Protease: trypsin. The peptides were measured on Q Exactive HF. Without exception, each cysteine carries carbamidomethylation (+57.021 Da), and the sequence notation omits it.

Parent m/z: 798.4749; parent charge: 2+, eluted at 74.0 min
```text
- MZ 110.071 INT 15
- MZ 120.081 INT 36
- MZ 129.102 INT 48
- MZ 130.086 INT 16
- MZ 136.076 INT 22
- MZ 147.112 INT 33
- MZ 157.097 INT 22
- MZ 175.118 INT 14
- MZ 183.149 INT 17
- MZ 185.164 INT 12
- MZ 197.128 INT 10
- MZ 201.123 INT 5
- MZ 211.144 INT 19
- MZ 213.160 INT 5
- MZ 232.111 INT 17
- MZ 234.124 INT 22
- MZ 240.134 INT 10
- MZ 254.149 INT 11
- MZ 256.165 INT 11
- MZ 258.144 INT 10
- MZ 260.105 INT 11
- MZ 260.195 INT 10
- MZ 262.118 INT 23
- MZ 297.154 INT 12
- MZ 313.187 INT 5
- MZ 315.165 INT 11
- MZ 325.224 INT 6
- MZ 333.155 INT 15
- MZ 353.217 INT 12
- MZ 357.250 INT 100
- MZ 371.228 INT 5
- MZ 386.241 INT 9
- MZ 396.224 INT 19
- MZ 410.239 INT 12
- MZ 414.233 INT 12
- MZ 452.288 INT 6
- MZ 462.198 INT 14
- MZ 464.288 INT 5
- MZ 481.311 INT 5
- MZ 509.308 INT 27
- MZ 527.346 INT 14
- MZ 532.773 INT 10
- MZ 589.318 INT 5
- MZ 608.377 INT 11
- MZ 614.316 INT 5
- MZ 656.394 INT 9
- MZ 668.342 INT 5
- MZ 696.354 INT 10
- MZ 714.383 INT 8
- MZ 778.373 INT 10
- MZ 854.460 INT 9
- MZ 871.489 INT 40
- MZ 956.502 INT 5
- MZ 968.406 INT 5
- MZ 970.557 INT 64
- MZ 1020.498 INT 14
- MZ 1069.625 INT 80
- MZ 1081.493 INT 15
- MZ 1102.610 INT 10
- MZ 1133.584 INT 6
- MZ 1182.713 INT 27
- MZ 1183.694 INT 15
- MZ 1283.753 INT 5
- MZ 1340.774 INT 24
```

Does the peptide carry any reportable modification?
Modifications to report: none.

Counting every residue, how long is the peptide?
The peptide is 16 residues long.

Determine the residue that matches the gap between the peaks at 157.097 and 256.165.
For a gap of 99.068, the match is valine (V), with residue mass 99.068.

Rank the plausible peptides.
GVVGTIVVNTEGIPIK
Estimated probability: 99%

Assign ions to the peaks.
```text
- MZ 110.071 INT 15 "none"
- MZ 120.081 INT 36 "none"
- MZ 129.102 INT 48 "a2"
- MZ 130.086 INT 16 "y1-NH3"
- MZ 136.076 INT 22 "none"
- MZ 147.112 INT 33 "y1"
- MZ 157.097 INT 22 "b2"
- MZ 175.118 INT 14 "none"
- MZ 183.149 INT 17 "IP-CO internal"
- MZ 185.164 INT 12 "IV-CO internal"
- MZ 197.128 INT 10 "none"
- MZ 201.123 INT 5 "none"
- MZ 211.144 INT 19 "IP internal"
- MZ 213.160 INT 5 "IV internal"
- MZ 232.111 INT 17 "none"
- MZ 234.124 INT 22 "none"
- MZ 240.134 INT 10 "VGT-H2O internal"
- MZ 254.149 INT 11 "none"
- MZ 256.165 INT 11 "b3"
- MZ 258.144 INT 10 "VGT internal"
- MZ 260.105 INT 11 "none"
- MZ 260.195 INT 10 "y2"
- MZ 262.118 INT 23 "none"
- MZ 297.154 INT 12 "VNT-H2O internal"
- MZ 313.187 INT 5 "b4"
- MZ 315.165 INT 11 "VNT internal"
- MZ 325.224 INT 6 "none"
- MZ 333.155 INT 15 "none"
- MZ 353.217 INT 12 "none"
- MZ 357.250 INT 100 "y3"
- MZ 371.228 INT 5 "VGTI internal"
- MZ 386.241 INT 9 "a5"
- MZ 396.224 INT 19 "b5-H2O"
- MZ 410.239 INT 12 "none"
- MZ 414.233 INT 12 "b5"
- MZ 452.288 INT 6 "none"
- MZ 462.198 INT 14 "none"
- MZ 464.288 INT 5 "none"
- MZ 481.311 INT 5 "none"
- MZ 509.308 INT 27 "b6-H2O"
- MZ 527.346 INT 14 "none"
- MZ 532.773 INT 10 "none"
- MZ 589.318 INT 5 "none"
- MZ 608.377 INT 11 "b7-H2O"
- MZ 614.316 INT 5 "none"
- MZ 656.394 INT 9 "y6"
- MZ 668.342 INT 5 "none"
- MZ 696.354 INT 10 "none"
- MZ 714.383 INT 8 "none"
- MZ 778.373 INT 10 "none"
- MZ 854.460 INT 9 "y8-NH3"
- MZ 871.489 INT 40 "y8"
- MZ 956.502 INT 5 "none"
- MZ 968.406 INT 5 "none"
- MZ 970.557 INT 64 "y9"
- MZ 1020.498 INT 14 "none"
- MZ 1069.625 INT 80 "y10"
- MZ 1081.493 INT 15 "none"
- MZ 1102.610 INT 10 "none"
- MZ 1133.584 INT 6 "none"
- MZ 1182.713 INT 27 "y11"
- MZ 1183.694 INT 15 "none"
- MZ 1283.753 INT 5 "y12"
- MZ 1340.774 INT 24 "y13"
```

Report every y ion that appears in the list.
y1, y2, y3, y6, y8, y9, y10, y11, y12 and y13.